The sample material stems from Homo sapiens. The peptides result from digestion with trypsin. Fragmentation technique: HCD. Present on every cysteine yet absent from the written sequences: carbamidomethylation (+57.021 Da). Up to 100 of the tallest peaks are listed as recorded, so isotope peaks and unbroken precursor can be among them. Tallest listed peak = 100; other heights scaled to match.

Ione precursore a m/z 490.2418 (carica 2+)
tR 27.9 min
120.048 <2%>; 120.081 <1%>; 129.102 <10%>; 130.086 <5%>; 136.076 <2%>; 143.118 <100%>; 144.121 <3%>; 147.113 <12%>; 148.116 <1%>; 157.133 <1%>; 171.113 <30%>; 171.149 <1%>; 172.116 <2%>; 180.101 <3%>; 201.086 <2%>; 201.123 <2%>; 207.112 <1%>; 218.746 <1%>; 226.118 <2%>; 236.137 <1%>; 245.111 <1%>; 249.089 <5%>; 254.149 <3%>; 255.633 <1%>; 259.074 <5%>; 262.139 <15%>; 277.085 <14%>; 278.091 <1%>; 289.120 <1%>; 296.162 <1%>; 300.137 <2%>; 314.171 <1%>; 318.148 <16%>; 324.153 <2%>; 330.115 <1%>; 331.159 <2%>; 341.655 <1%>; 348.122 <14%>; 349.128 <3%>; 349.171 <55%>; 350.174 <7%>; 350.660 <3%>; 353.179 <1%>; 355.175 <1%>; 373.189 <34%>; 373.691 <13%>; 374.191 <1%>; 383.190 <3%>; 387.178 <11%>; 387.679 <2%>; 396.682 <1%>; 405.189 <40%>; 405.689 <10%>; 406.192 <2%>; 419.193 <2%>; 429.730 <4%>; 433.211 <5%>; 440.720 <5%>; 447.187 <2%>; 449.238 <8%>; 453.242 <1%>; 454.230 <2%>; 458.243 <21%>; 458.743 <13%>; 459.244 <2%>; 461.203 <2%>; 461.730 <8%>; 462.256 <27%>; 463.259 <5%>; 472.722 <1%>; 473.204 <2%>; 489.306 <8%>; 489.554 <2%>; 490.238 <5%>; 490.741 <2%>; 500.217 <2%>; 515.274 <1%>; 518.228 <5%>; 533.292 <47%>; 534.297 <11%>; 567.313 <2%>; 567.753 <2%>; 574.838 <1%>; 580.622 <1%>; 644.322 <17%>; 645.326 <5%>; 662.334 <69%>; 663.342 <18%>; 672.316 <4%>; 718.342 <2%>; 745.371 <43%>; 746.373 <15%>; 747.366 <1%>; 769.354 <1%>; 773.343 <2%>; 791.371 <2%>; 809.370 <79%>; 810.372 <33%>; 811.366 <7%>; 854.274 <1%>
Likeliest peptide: GLM[+15.9949]EAISDK
Probability: 99%
Modified residues: oxidation on M3
Calculated mass: 978.4692 Da
Mass error: -0.2 ppm
Protein match: Grainyhead-like protein 1 homolog (GRHL1, Q9NZI5)
Residues: 555-563
Species: Homo sapiens
Order taken from the database: none
Fragment annotation: 147.113 [y1] | 262.139 [y2] | 349.171 [y3] | 462.256 [y4] | 533.292 [y5] | 662.334 [y6] | 809.370 [y7] | 405.189 [y7++] | 461.730 [y8++] | 171.113 [b2] | 318.148 [b3] | 447.187 [b4] | 518.228 [b5] | 718.342 [b7] | 129.102 [y1-H2O] | 130.086 [y1-NH3] | 245.111 [y2-NH3] | 331.159 [y3-H2O] | 644.322 [y6-H2O] | 745.371 [y7-CH4SO] | 373.189 [y7-CH4SO++] | 429.730 [y8-CH4SO++] | 254.149 [b3-CH4SO] | 300.137 [b3-H2O] | 383.190 [b4-CH4SO] | 454.230 [b5-CH4SO] | 500.217 [b5-H2O] | 567.313 [b6-CH4SO] | 143.118 [a2] | 419.193 [a4] | 458.243 [precursor-CH4SO++] | 490.238 [precursor++] | 201.086 [int. EA] | 201.123 [int. IS] | 249.089 [int. M[+15.9949]E-CO] | 259.074 [int. M[+15.9949]E-H2O] | 277.085 [int. M[+15.9949]E] | 296.162 [int. EAI-H2O] | 314.171 [int. EAI] | 348.122 [int. M[+15.9949]EA] | 461.203 [int. LM[+15.9949]EA] | 144.121 [a2 13C] | 148.116 [y1 13C] | 172.116 [b2 13C] | 278.091 [int. M[+15.9949]E 13C] | 349.128 [int. M[+15.9949]EA 13C] | 350.174 [y3 13C] | 373.691 [y7-CH4SO++ 13C] | 374.191 [y7-CH4SO++ 13C2] | 405.689 [y7++ 13C] | 406.192 [y7++ 13C2] | 458.743 [precursor-CH4SO++ 13C] | 459.244 [precursor-CH4SO++ 13C2] | 463.259 [y4 13C] | 490.741 [precursor++ 13C] | 534.297 [y5 13C] | 645.326 [y6-H2O 13C] | 663.342 [y6 13C] | 746.373 [y7-CH4SO 13C] | 810.372 [y7 13C]